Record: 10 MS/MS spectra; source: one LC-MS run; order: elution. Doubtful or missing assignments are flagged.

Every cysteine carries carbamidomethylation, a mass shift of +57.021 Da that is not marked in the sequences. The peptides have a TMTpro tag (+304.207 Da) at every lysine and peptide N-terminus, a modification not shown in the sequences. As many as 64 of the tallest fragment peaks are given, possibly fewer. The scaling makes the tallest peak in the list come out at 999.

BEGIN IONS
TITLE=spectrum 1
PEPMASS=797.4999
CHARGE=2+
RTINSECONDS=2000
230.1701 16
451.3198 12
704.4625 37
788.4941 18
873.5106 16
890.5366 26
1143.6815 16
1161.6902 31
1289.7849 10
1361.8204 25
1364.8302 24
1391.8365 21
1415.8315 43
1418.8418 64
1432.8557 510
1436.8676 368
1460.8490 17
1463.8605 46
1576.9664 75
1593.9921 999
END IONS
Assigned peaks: y_1 451.3198 | y_4 704.4625 | b_5 890.5366 | b_8 1143.6815 | b_5-NH3 873.5106 | precursor-H2O++ 788.4941 | precursor 1593.9921
Rank 1: TQSLRPGVK
Confidence: likely, 65%
Measured neutral mass: 1592.985 Da

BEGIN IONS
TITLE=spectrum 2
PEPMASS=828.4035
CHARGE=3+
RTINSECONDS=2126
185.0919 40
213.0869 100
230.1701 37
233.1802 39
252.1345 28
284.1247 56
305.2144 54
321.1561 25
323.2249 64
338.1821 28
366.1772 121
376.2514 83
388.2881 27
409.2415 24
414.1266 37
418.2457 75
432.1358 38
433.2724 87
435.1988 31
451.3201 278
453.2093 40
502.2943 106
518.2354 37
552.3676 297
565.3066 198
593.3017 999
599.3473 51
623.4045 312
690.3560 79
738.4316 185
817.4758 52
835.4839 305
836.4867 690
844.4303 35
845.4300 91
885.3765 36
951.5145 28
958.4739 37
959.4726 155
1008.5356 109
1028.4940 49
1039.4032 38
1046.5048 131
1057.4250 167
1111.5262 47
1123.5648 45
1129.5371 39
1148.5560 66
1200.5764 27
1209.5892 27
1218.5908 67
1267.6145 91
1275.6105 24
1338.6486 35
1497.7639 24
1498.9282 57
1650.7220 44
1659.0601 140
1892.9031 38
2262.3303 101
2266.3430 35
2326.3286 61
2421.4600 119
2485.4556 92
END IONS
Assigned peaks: y_1 451.3201 | y_2 552.3676 | y_3 623.4045 | y_4 738.4316 | y_5 835.4839 | y_5++ 418.2457 | b_1 376.2514 | b_2 433.2724 | b_3 593.3017 | b_4 690.3560 | b_6 844.4303 | y_5-H2O 817.4758 | y_5-H2O++ 409.2415 | a_3 565.3066 | int DP-CO 185.0919 | int DP 213.0869 | int PPG 252.1345 | int PDA 284.1247 | cleaved tag 305.2144
Rank 1: AGCPPGN(+0.98)STAGSNGDPDATK
Confidence: very likely, 95%
Mass error: -0.2 ppm; Measured neutral mass: 2482.189 Da

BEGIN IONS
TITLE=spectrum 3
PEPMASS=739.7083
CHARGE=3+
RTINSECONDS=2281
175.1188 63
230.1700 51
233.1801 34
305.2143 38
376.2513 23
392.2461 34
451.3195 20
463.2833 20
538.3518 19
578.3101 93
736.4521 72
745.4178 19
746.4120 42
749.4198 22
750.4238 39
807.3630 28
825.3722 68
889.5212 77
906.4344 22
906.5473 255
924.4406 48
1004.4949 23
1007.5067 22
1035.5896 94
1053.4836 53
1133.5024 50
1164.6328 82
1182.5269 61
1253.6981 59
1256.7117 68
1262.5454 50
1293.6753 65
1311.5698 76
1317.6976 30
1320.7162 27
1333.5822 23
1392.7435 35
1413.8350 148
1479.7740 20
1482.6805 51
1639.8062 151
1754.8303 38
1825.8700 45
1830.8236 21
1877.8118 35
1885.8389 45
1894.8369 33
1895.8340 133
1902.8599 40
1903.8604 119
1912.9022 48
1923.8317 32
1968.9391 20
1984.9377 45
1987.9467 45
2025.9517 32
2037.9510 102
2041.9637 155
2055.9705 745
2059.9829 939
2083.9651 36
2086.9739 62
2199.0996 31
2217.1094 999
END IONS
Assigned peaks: y_1 175.1188 | y_4 906.5473 | y_5 1035.5896 | y_6 1164.6328 | y_7 1293.6753 | y_8 1392.7435 | y_9 1479.7740 | y_10 1639.8062 | y_11 1754.8303 | y_12 1825.8700 | b_1 392.2461 | b_2 463.2833 | b_3 578.3101 | b_5 825.3722 | b_6 924.4406 | b_7 1053.4836 | b_8 1182.5269 | b_9 1311.5698 | y_4-NH3 889.5212 | b_5-H2O 807.3630 | b_6-H2O 906.4344 | precursor 2217.1094 | cleaved tag 305.2143
Rank 1: SADCSVEEEPW(+15.99)KR
Confidence: toss-up, 60%
Competing matches: SADCSVEEEP(+15.99)WKR (long shot, 15%)
These differ only in where the modification sits.
Measured neutral mass: 2216.103 Da

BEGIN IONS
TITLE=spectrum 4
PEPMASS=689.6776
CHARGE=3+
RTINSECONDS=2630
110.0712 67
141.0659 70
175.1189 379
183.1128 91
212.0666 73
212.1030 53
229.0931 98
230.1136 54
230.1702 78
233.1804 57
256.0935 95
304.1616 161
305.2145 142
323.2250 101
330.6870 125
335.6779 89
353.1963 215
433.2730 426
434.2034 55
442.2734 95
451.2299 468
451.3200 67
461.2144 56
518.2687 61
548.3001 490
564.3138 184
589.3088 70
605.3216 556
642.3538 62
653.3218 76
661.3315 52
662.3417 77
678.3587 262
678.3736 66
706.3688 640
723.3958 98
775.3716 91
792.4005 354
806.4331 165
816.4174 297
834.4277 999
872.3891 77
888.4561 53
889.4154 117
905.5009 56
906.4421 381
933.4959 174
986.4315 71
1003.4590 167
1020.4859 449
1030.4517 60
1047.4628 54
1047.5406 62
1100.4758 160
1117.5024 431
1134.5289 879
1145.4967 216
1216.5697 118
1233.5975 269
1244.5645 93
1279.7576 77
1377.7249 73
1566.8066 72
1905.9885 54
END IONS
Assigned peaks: y_1 175.1189 | y_2 304.1616 | y_3 451.2299 | y_4 564.3138 | y_5 678.3587 | y_6 792.4005 | y_7 906.4421 | y_8 1020.4859 | y_9 1134.5289 | y_10 1233.5975 | b_1 433.2730 | b_2 548.3001 | b_3 605.3216 | b_4 706.3688 | b_5 834.4277 | b_6 933.4959 | b_7 1047.5406 | y_3-NH3 434.2034 | y_5-NH3 661.3315 | y_6-NH3 775.3716 | y_7-NH3 889.4154 | y_8-NH3 1003.4590 | y_9-NH3 1117.5024 | y_10-NH3 1216.5697 | b_5-H2O 816.4174 | a_4 678.3736 | a_5 806.4331 | a_6 905.5009 | int TQ-H2O 212.1030 | int NN 229.0931 | int TQ 230.1136 | cleaved tag 305.2145
Rank 1: QN(+0.98)GTQVNNNNNIFER
Confidence: near certain, 99%
Mass error: +0.4 ppm; Source protein: Neurabin-1 (Ppp1r9a, O35867); Location: 824-838; Measured neutral mass: 2066.011 Da

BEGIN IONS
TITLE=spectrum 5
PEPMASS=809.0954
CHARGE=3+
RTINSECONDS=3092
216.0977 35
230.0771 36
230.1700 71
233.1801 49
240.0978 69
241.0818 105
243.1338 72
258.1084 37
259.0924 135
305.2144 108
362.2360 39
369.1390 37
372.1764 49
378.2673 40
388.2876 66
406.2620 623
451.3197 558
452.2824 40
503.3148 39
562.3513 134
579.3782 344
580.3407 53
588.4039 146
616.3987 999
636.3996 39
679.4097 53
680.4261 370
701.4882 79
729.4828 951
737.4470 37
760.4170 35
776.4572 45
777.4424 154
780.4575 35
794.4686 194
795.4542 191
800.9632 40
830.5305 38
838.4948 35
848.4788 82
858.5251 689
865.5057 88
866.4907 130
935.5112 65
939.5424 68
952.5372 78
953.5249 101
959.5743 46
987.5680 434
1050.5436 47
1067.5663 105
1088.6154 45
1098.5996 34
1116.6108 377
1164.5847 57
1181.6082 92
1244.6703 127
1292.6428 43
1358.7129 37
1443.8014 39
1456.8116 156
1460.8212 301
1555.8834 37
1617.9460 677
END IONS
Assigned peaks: y_1 451.3197 | y_2 579.3782 | y_3 680.4261 | y_4 795.4542 | y_5 866.4907 | y_6 953.5249 | y_7 1067.5663 | y_8 1181.6082 | b_1 406.2620 | b_2 503.3148 | b_3 616.3987 | b_4 729.4828 | b_5 858.5251 | b_6 987.5680 | b_7 1116.6108 | b_8 1244.6703 | b_9 1358.7129 | y_2-NH3 562.3513 | y_4-H2O 777.4424 | y_5-H2O 848.4788 | y_6-H2O 935.5112 | y_7-NH3 1050.5436 | y_8-NH3 1164.5847 | y_9-NH3 1292.6428 | b_7-H2O 1098.5996 | a_1 378.2673 | a_3 588.4039 | a_4 701.4882 | a_5 830.5305 | a_6 959.5743 | a_7 1088.6154 | int EQ-H2O 240.0978 | int EE-H2O 241.0818 | int IE 243.1338 | int EQ 258.1084 | int EE 259.0924 | int IEE 372.1764 | cleaved tag 305.2144
Rank 1: TPIIEEEQNNSAN(+0.98)TQK
Confidence: toss-up, 45%
Competing matches: TPIIEEEQNN(+0.98)SANTQK (toss-up, 40%)
These differ only in where the modification sits.
Source protein: Oxidation resistance protein 1 (Oxr1, A0A8I6A1T7); Location: 60-75; Measured neutral mass: 2424.264 Da

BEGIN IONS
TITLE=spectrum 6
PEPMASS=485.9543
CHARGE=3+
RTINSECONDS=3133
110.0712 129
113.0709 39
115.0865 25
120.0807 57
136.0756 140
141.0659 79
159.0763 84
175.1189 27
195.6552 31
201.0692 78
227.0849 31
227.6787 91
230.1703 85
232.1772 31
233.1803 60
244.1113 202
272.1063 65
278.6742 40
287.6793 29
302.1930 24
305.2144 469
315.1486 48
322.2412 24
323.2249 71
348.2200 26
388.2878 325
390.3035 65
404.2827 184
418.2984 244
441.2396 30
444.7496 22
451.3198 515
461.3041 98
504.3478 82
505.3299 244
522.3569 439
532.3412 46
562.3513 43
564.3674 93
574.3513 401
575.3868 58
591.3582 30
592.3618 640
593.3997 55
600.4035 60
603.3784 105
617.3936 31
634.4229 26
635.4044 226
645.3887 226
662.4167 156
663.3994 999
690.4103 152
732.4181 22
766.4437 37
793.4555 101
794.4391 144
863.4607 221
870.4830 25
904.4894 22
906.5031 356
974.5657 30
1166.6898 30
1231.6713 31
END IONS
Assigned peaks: y_1 451.3198 | y_2 522.3569 | y_3 593.3997 | y_4 662.4167 | y_5 793.4555 | b_1 418.2984 | b_2 505.3299 | b_3 592.3618 | b_4 663.3994 | b_5 794.4391 | b_6 863.4607 | y_2-H2O 504.3478 | y_3-H2O 575.3868 | b_3-H2O 574.3513 | b_4-H2O 645.3887 | a_1 390.3035 | a_3 564.3674 | a_4 635.4044 | a_5 766.4437 | int S(-18.01)A-CO 113.0709 | int S(-18.01)A 141.0659 | int SA 159.0763 | int MS(-18.01) 201.0692 | int AMS(-18.01) 272.1063 | cleaved tag 305.2144
Rank 1: LSSAMS(-18.01)AAK
Confidence: very likely, 85%
Mass error: -0.1 ppm; Source protein: Malate dehydrogenase, cytoplasmic (Mdh1, O88989); Location: 240-248; Measured neutral mass: 1454.841 Da

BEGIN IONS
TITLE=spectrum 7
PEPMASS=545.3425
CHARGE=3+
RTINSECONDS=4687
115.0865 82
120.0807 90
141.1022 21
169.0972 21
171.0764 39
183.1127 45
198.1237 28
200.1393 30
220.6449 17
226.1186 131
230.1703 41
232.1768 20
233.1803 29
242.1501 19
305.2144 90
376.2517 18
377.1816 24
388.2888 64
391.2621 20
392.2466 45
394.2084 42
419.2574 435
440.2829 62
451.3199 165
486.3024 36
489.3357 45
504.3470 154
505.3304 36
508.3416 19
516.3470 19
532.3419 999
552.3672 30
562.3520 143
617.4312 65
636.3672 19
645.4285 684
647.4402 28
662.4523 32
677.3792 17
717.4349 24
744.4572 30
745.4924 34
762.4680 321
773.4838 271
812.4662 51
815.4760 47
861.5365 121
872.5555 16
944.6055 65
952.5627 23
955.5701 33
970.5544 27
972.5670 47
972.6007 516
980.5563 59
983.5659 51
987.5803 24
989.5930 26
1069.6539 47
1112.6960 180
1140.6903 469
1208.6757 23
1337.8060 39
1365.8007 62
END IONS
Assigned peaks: y_1 451.3199 | y_3 647.4402 | y_4 762.4680 | y_5 861.5365 | y_6 989.5930 | b_1 419.2574 | b_2 532.3419 | b_3 645.4285 | b_4 773.4838 | b_5 872.5555 | b_6 987.5803 | y_2-H2O 516.3470 | y_4-H2O 744.4572 | y_6-NH3 972.5670 | b_6-NH3 970.5544 | a_1 391.2621 | a_2 504.3470 | a_3 617.4312 | a_4 745.4924 | int LQ 242.1501 | cleaved tag 305.2144
Rank 1: NLLQVDLT(-18.01)K
Confidence: very likely, 85%
Mass error: -0.2 ppm; Measured neutral mass: 1633.006 Da

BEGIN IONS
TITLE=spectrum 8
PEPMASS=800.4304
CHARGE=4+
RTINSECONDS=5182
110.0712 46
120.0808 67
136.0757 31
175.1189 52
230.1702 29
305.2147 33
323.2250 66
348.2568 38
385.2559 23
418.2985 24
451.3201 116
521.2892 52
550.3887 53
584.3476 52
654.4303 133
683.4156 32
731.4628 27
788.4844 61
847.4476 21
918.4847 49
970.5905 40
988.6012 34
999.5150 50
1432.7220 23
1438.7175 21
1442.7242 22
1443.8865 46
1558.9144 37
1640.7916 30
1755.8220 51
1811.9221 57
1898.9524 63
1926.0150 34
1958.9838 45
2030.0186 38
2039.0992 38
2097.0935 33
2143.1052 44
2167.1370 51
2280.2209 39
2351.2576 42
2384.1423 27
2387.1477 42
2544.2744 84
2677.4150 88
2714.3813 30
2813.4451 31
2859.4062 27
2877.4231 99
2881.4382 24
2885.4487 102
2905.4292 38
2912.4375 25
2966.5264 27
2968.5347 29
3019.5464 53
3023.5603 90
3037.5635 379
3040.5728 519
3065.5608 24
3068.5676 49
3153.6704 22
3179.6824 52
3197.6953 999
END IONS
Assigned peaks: y_1 175.1189 | y_3 385.2559 | y_6 654.4303 | y_10 1443.8865 | y_11 1558.9144 | y_14 1926.0150 | y_15 2039.0992 | b_2 521.2892 | b_5 847.4476 | b_6 918.4847 | b_12 1640.7916 | b_13 1755.8220 | cleaved tag 305.2147
Rank 1: SEPTQALELTEDDIKEDGIVPLR with a sodium ion in place of a proton (+21.982 Da); the site is not settled
Confidence: toss-up, 40%
Measured neutral mass: 3197.692 Da

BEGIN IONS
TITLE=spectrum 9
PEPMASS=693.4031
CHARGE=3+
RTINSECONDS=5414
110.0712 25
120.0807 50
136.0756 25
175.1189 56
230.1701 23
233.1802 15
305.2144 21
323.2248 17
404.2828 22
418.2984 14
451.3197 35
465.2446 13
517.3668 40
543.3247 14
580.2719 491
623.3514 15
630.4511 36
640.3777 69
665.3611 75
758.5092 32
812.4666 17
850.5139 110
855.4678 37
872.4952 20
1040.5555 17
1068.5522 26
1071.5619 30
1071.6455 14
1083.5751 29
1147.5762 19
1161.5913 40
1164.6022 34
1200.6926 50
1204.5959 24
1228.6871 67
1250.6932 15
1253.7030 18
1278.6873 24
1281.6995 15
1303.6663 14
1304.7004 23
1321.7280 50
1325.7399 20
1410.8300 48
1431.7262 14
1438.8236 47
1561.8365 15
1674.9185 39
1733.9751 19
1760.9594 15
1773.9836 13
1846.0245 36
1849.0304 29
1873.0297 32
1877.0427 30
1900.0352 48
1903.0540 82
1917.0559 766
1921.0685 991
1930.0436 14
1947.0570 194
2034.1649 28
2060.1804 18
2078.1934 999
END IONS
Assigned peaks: y_1 175.1189 | y_5 543.3247 | y_6 640.3777 | y_8 850.5139 | y_10 1164.6022 | y_14 1561.8365 | y_15 1674.9185 | b_1 404.2828 | b_2 517.3668 | b_3 630.4511 | b_4 758.5092 | b_8 1228.6871 | b_9 1325.7399 | b_10 1438.8236 | b_13 1733.9751 | y_6-NH3 623.3514 | y_10-NH3 1147.5762 | y_11-NH3 1204.5959 | y_12-NH3 1303.6663 | y_13-NH3 1431.7262 | a_8 1200.6926 | a_10 1410.8300 | precursor 2078.1934 | immonium Y 136.0756 | cleaved tag 305.2144
Rank 1: VLIQVGYEPLPPTIGR with a sodium ion in place of a proton (+21.982 Da); the site is not settled
Confidence: toss-up, 40%
Measured neutral mass: 2077.187 Da

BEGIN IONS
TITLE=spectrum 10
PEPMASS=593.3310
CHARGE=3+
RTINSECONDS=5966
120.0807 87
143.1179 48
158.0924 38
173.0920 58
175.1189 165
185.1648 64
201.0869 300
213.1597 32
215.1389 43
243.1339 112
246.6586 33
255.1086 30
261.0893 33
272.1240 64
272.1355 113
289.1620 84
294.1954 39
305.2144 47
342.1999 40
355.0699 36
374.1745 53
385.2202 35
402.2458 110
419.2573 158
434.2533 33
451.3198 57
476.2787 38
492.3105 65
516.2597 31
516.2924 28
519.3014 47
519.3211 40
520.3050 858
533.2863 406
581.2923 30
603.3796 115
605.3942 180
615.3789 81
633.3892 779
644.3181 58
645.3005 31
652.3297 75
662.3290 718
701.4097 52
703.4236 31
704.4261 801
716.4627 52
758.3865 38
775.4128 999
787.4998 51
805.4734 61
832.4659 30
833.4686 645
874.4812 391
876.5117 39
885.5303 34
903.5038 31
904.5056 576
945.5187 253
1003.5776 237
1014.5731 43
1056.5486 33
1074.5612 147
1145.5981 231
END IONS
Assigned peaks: y_1 175.1189 | y_2 289.1620 | y_3 402.2458 | y_4 533.2863 | y_5 662.3290 | y_6 775.4128 | y_7 874.4812 | y_8 945.5187 | y_9 1074.5612 | y_10 1145.5981 | b_1 419.2573 | b_2 520.3050 | b_3 633.3892 | b_4 704.4261 | b_5 833.4686 | b_6 904.5056 | b_7 1003.5776 | y_1-NH3 158.0924 | y_2-NH3 272.1355 | y_3-NH3 385.2202 | y_4-NH3 516.2597 | y_5-H2O 644.3181 | y_5-NH3 645.3005 | y_6-NH3 758.3865 | y_9-H2O 1056.5486 | b_3-H2O 615.3789 | a_2 492.3105 | a_3 605.3942 | a_5 805.4734 | a_6 876.5117 | int AE-CO 173.0920 | int VI-CO 185.1648 | int AE 201.0869 | int VI 213.1597 | int TI 215.1389 | int IE 243.1339 | int EM 261.0893 | int AEA 272.1240 | int VIE 342.1999 | int IEM 374.1745 | cleaved tag 305.2144
Rank 1: NTIAEAVIEMINR
Confidence: near certain, 99%
Mass error: -0.9 ppm; Source protein: UDP-N-acetylglucosamine--peptide N-acetylglucosaminyltransferase 110 kDa subunit (Ogt, P56558); Location: 770-782; Measured neutral mass: 1776.971 Da

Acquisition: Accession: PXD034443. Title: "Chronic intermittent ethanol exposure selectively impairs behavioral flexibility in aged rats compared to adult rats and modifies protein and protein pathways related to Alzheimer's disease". Species: Rattus norvegicus. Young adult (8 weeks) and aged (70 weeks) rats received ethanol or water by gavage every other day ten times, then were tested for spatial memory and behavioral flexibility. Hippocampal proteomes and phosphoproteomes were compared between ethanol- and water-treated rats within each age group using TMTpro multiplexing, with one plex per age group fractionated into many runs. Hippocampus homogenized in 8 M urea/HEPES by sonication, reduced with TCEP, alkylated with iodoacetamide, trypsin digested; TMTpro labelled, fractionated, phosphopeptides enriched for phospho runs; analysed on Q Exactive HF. Conditions of this sample: material: hippocampus; time: aged (70 weeks old at start); tmt mix: ethanol gavage and water gavage rats; fraction: 14. Proteins were proteolysed with trypsin. Data acquired on Q Exactive HF.